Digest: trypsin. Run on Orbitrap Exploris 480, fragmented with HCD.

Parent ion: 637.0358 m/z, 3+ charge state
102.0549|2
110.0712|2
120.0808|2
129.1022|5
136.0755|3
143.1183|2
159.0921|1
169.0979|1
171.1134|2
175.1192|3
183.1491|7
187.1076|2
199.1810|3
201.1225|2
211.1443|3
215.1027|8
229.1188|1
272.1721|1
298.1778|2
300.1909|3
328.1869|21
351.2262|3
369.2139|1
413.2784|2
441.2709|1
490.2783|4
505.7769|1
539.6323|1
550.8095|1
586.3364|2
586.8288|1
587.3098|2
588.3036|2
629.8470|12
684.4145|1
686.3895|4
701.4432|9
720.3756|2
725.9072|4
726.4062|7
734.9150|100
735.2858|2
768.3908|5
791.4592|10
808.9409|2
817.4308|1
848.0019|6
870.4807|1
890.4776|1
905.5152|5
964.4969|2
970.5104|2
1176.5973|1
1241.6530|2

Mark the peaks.
143.1183 is int. GI-CO, 171.1134 is int. GI, 175.1192 is y1, 183.1491 is int. IP-CO, 187.1076 is a2, 201.1225 is int. IS, 211.1443 is int. IP, 215.1027 is b2, 229.1188 is int. DI, 298.1778 is int. PIS, 300.1909 is a3, 328.1869 is b3, 351.2262 is y6++, 369.2139 is int. PISA, 413.2784 is a4, 441.2709 is b4, 550.8095 is y10++, 586.3364 is y11++, 629.8470 is y12++, 684.4145 is y6-NH3, 686.3895 is y13++, 701.4432 is y6, 725.9072 is y14-H2O++, 726.4062 is y14-NH3++, 734.9150 is y14++, 791.4592 is y15++, 848.0019 is y16++, 905.5152 is y17++, 970.5104 is y9-NH3, 1241.6530 is y12-NH3

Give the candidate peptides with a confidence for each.
VDIIPISALNGDGISRLR
Chance of being right: 0.99

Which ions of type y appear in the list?
y1, y6, y10, y11, y12, y13, y14, y15, y16 and y17.